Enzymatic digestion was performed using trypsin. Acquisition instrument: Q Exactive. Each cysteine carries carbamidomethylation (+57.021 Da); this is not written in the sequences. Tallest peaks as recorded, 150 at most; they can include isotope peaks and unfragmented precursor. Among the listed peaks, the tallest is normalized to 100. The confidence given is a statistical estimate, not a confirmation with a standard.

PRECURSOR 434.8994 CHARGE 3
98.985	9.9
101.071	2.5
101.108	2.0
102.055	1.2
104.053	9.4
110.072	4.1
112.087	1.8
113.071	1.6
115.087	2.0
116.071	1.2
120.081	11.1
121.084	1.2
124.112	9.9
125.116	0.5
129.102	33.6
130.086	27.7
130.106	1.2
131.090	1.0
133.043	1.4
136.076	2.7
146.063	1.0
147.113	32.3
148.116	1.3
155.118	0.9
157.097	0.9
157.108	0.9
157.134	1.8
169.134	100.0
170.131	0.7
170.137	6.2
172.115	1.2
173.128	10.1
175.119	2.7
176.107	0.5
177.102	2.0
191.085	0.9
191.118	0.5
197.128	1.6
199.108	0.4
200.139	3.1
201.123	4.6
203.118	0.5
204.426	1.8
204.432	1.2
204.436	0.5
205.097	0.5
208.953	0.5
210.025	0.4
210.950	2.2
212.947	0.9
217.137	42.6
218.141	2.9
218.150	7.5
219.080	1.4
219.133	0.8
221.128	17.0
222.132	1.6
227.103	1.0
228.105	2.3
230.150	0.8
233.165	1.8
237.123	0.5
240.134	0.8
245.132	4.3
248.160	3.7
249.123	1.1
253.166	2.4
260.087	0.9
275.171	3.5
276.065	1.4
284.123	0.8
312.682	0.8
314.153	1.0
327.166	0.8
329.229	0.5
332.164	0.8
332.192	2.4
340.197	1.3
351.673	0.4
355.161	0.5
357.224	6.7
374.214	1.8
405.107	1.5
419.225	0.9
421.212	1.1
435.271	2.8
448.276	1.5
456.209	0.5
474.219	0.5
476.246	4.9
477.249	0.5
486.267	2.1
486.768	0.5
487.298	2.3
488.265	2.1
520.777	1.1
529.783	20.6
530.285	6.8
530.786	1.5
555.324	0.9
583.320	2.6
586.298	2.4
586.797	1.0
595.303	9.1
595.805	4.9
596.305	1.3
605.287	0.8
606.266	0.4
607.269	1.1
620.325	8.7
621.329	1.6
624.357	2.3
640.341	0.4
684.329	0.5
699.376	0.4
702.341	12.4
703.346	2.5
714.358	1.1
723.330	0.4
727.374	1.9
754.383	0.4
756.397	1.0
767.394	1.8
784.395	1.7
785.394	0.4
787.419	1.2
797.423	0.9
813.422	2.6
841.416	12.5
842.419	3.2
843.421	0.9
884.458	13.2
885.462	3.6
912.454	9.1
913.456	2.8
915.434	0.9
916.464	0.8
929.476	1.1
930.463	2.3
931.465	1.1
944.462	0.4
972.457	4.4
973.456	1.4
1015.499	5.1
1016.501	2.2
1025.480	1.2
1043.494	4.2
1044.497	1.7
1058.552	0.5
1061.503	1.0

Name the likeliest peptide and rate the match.
LMSLRPEGSGGAK, 99%

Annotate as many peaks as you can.
217.137 a2, 129.102 y1-H2O, 147.113 y1, 130.086 y1-NH3, 529.783 y11++, 884.458 b8, 841.416 y9-NH3, 702.341 y8, 104.053 imm. M, 595.303 y12++, 218.150 y2, 530.285 y11++ isotope, 357.224 SLR internal, 595.805 y12++ isotope, 476.246 y6, 201.123 y2-NH3, 245.132 b2, 885.462 b8 isotope, 275.171 y3, 842.419 y9-NH3 isotope, 200.139 y2-H2O, 218.141 a2 isotope, 703.346 y8 isotope, 332.192 y4, 586.298 y12-H2O++, 488.265 MSLR internal, 486.267 y10++, 101.108 imm. K, 112.087 imm. R-NH3, 530.786 y11++ 2nd isotope, 219.080 MS internal, 596.305 y12++ 2nd isotope, 148.116 y1 isotope, 102.055 imm. E, 130.106 y1-H2O isotope, 520.777 y11-H2O++, 421.212 y9-NH3++, 314.153 b3-H2O, 586.797 y12-H2O++ isotope, 227.103 PE internal, 131.090 y1-NH3 isotope, 191.085 MS-CO internal, 843.421 y9-NH3 2nd isotope, 419.225 y5, 332.164 b3, 284.123 PEG internal, 605.287 y7, 684.329 y8-H2O, 486.768 y10++ isotope, 1058.552 y11, 477.249 y6 isotope, 199.108 PE-CO internal, 351.673 y8++

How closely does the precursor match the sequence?
m/z calculated: 434.8993. Resulting error: +0.2 ppm.

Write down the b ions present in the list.
b2, b3 and b8.

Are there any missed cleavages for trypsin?
None present.

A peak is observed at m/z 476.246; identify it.
The peak at m/z 476.246 is assigned to y6, which represents the last 6 residues (GSGGAK), charge 1+.